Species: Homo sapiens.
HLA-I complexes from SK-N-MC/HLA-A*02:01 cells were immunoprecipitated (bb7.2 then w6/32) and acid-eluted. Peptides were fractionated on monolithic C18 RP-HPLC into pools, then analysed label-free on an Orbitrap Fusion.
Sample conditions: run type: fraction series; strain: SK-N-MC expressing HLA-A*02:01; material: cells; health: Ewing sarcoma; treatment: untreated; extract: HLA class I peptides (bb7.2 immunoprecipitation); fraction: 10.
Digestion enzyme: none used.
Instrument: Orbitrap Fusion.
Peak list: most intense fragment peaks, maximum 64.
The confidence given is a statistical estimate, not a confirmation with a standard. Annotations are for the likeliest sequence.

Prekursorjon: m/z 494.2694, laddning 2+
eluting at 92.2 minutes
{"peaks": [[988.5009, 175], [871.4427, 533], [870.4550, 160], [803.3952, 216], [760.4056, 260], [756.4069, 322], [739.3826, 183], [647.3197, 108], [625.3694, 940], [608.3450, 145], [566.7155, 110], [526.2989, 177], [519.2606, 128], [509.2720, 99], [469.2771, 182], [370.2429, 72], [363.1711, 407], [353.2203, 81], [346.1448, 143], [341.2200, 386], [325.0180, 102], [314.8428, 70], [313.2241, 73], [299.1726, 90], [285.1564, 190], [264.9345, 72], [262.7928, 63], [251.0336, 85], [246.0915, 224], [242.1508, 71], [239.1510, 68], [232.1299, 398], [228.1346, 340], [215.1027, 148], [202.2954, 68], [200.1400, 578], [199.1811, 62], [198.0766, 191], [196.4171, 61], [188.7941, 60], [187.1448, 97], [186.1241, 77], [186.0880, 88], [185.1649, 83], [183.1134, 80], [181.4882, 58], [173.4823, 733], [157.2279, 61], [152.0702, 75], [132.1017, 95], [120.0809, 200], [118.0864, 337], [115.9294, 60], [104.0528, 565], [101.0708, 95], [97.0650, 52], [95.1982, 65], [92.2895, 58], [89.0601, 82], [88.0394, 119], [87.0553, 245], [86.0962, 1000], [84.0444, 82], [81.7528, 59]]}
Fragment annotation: {"y1": 118.0864, "y2": 232.1299, "y3": 363.1711, "y5": 519.2606, "y6": 647.3197, "y7": 760.4056, "b2": 228.1346, "b3": 341.2200, "b4": 469.2771, "b5": 526.2989, "b6": 625.3694, "b7": 756.4069, "b8": 870.4550, "y2-NH3": 215.1027, "y3-NH3": 346.1448, "b5-NH3": 509.2720, "b6-NH3": 608.3450, "b7-NH3": 739.3826, "a1": 87.0553, "a2": 200.1400, "a3": 313.2241, "QG internal": 186.0880, "LQ internal": 242.1508, "MN internal": 246.0915, "QGV internal": 285.1564, "LQG internal": 299.1726, "immonium Q-NH3": 84.0444, "immonium L/I": 86.0962, "immonium Q": 101.0708, "immonium M": 104.0528}
Hits:
1. NLLQGVMNV [confident, 99%]
Elemental formula: C42H74N12O13S; Protein match: Vacuolar protein sorting-associated protein 53 homolog (VPS53, Q5VIR6); Position in protein: 176-184; Neutral mass: 986.524 Da; Order taken from the database: N1-L2